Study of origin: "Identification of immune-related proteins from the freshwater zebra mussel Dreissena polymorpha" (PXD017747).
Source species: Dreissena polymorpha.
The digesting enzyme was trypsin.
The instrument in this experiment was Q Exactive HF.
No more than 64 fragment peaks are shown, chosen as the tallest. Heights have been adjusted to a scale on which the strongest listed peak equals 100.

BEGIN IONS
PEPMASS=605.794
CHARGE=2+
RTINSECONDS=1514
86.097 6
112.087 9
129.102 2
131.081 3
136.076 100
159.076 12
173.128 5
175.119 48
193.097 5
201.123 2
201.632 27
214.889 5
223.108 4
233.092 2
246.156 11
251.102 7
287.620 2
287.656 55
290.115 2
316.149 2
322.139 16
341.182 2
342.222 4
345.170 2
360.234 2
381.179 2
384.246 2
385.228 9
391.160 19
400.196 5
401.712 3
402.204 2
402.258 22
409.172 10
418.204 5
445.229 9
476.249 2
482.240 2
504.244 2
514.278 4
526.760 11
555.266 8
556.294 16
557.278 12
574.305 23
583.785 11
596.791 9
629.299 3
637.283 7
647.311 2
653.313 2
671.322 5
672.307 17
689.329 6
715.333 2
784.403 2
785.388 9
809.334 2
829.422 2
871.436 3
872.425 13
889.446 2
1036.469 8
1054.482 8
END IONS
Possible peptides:
* TGYSIDGDARR (prob. 99%)
PTMs: none
Monoisotopic mass: 1209.5738 Da
Intensity explained: 83%
Bonds covered: 8 of 10
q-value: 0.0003
Precursor neutral mass: 1209.573 Da
Order not fixed by the main ion series: G7-D8, A9-R10
Peak labels: 86.097 Imm-L/I, 112.087 Imm-R-NH3, 131.081 a2+, 136.076 Imm-Y, 159.076 b2+, 173.128 int SI-CO, 175.119 y1+, 201.123 int SI, 223.108 int YS-CO, 233.092 int YS-H2O, 251.102 int YS, 287.656 y5++, 316.149 int SID, 322.139 b3+, 345.170 y6++, 381.179 a4+, 384.246 y3-H2O+, 385.228 y3-NH3+, 391.160 b4-H2O+, 400.196 int GDAR, 401.712 y7++, 402.258 y3+, 409.172 b4+, 445.229 y8++, 504.244 b5-H2O+, 526.760 y9++, 555.266 y10++, 556.294 y5-H2O+, 557.278 y5-NH3+, 574.305 y5+, 596.791 prec-H2O++, 637.283 b6+, 671.322 y6-H2O+, 672.307 y6-NH3+, 689.329 y6+, 784.403 y7-H2O+, 785.388 y7-NH3+, 809.334 b8+, 871.436 y8-H2O+, 872.425 y8-NH3+, 889.446 y8+, 1036.469 b10+